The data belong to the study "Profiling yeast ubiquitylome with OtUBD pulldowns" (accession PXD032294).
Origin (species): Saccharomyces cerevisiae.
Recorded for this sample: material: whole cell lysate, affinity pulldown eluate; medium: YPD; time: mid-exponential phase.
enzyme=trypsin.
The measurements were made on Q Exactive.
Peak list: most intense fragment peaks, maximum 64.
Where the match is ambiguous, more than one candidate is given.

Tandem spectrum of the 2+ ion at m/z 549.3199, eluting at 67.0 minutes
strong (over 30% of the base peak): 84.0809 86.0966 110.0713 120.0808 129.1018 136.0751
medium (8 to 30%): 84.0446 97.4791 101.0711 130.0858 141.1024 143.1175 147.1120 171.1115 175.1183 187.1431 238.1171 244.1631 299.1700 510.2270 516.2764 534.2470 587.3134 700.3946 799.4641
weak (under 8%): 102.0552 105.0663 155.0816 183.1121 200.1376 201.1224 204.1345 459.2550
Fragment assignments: 147.11 is y(1), 204.13 is y(2), 459.26 is y(5), 516.28 is y(6), 587.31 is y(7), 700.39 is y(8), 799.46 is y(9), 171.11 is b(2), 299.17 is b(3), 129.10 is y(1)-H2O, 130.09 is y(1)-NH3, 143.12 is a(2), 84.04 is immonium Q-NH3, 84.08 is immonium K-NH3, 86.10 is immonium L/I, 101.07 is immonium Q
Leading candidate: GLQVIAGPGTGK
Estimated probability: 0.99
Close rivals: n/a
Modifications: none; Molecular formula: C48H84N14O15; Calculated mass: 1096.6241 Da; Explained intensity: 64%; Backbone bonds with an ion: 8 of 11; Precursor neutral mass: 1096.625 Da; Order not shown by the fragments: G1-L2, P8-T10